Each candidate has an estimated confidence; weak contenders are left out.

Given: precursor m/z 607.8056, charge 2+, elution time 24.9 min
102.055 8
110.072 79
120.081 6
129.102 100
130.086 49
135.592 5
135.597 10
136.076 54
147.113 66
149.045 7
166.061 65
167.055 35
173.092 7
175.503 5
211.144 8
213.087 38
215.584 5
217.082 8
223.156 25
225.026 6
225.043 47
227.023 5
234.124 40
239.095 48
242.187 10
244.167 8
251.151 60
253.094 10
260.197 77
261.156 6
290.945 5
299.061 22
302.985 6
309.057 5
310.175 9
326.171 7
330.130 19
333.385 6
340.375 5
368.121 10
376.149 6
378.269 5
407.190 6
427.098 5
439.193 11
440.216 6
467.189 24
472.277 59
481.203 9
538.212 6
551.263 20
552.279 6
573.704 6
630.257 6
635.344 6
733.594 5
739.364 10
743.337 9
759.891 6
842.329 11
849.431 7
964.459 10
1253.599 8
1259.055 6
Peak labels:
147.11 → y1+
260.20 → y2+
472.28 → y4+
635.34 → y5+
849.43 → y7+
964.46 → y8+
551.26 → y9++
251.15 → b2+
481.20 → b4+
743.34 → b6+
129.10 → y1-H2O+
130.09 → y1-NH3+
242.19 → y2-H2O+
223.16 → a2+
213.09 → internal PD
253.09 → internal HD
326.17 → internal PDL
330.13 → internal DDV
368.12 → internal HDD
376.15 → internal YPD
467.19 → internal HDDV
110.07 → immonium H
136.08 → immonium Y
Candidate: IHDDVYPDLK
Estimated probability: 99%
PTMs: none
Calculated monoisotopic mass: 1213.5979 Da
Precursor error: -1.0 ppm
Explained intensity: 61%
Source protein: CAR-like soluble protein (Gm1123, Q1RME4)
Residues whose order the peaks leave open: P7-D8

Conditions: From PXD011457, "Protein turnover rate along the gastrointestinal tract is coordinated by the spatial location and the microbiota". This sample is of Mus musculus origin. Recorded for this sample: fraction: SAX fraction pH 3. Cleaved with trypsin. MS2 fragmentation method: HCD.